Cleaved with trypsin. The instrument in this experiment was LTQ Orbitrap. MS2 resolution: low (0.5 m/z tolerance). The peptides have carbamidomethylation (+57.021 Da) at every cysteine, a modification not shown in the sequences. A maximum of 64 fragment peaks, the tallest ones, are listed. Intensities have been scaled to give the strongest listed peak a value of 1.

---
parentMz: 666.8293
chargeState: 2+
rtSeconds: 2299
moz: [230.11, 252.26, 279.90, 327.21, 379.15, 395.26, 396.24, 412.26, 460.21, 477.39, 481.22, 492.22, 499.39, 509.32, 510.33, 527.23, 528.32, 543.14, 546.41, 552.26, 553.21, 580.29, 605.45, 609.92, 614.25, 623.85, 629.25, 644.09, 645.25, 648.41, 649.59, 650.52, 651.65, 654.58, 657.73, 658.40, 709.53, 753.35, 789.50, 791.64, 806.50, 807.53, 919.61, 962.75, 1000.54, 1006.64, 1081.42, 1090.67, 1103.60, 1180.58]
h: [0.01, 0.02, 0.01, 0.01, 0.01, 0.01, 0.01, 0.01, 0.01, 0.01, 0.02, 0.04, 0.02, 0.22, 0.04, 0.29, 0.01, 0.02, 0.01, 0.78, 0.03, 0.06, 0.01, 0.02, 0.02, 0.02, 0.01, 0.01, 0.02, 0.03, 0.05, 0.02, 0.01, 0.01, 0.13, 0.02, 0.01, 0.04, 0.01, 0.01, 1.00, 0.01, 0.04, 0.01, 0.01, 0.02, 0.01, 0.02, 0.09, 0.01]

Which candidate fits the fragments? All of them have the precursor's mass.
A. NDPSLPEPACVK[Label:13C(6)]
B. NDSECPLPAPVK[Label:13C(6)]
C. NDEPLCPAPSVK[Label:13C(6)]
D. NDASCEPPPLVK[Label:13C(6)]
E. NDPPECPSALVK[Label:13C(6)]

Choice A (NDPSLPEPACVK[Label:13C(6)]). A count of matched b and y ions gives 18 for A, 7 for B, 7 for C, 7 for D and 10 for E.

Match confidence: 99%
Fragment ions: y(7) = 806.50 | y(10)++ = 552.26 | b(5) = 527.23 | b(5)-H2O = 509.32 | parent-H2O++ = 657.73 | y(10) = 1103.60 | y(5) = 580.29 | b(7) = 753.35 | y(8) = 919.61 | y(9) = 1006.64 | b(5) iso1 = 528.32 | y(7) iso1 = 807.53